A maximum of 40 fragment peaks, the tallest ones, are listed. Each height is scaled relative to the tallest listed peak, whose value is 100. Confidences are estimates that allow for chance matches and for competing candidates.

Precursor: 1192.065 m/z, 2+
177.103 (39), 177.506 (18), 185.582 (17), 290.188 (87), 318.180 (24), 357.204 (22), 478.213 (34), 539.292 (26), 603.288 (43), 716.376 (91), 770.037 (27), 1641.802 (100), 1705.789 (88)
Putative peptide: no peptide assigned

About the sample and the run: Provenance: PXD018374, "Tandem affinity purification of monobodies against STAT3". Origin (species): Homo sapiens. Measurements were performed with Q Exactive as the instrument.